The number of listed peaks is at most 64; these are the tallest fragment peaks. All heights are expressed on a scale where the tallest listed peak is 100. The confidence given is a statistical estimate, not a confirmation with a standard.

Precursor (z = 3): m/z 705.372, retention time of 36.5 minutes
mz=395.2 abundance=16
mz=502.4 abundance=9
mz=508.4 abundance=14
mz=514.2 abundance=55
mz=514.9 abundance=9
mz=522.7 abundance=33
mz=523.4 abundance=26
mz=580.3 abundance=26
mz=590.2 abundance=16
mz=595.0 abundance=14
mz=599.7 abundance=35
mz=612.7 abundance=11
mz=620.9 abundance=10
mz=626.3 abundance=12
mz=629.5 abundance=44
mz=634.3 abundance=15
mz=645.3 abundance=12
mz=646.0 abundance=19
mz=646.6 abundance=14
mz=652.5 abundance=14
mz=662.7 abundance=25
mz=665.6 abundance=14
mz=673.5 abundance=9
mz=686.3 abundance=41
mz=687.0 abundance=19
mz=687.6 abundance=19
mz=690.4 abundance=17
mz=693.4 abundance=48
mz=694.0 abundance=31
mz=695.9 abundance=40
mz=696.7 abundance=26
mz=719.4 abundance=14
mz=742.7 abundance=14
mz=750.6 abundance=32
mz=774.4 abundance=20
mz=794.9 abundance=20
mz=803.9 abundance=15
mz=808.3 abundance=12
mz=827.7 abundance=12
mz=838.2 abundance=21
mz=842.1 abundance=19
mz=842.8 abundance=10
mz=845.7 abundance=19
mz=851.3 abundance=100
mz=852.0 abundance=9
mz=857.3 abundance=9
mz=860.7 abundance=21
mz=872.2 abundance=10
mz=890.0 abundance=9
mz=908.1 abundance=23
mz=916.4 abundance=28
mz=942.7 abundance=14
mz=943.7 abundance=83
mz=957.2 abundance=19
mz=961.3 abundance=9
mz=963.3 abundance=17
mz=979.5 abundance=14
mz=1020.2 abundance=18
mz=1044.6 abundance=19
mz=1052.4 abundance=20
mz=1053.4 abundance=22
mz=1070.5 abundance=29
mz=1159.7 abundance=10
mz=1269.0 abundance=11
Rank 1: EVALSDKLVDQAAEHIYGR
Probability: 99%
Other candidates: nothing close
Calculated monoisotopic mass: 2113.0804 Da
Share of listed intensity explained: 44%
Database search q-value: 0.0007
Observed mass: 2113.094 Da
Order taken from the database: E1-V2, L8-V9, Y17-R19
Annotation: 395.2 y3, 508.4 y4, 522.7 y9(2+), 580.3 y10(2+), 599.7 b11(2+), 629.5 y17(3+) or y11(2+), 645.3 y5, 686.3 y12(2+), 750.6 y13(2+), 774.4 y6, 803.9 b15(2+), 808.3 y14(2+), 851.3 y15(2+), 860.7 b16(2+), 908.1 y16(2+), 916.4 y8, 943.7 y17(2+), 1044.6 y9, 1070.5 b10, 1159.7 y10

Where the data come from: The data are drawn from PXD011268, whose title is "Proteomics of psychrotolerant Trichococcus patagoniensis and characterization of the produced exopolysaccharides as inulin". Sample origin: Trichococcus patagoniensis. Recorded for this sample: strain: DSM 18806T; material: cells; treatment: growth at 0 °C; extract: French press lysate, in-gel tryptic digest; fraction: gel slice d. For digestion, trypsin was used. Recorded with CID fragmentation (instrument: LTQ Orbitrap). MS2 resolution: low (0.5 m/z tolerance).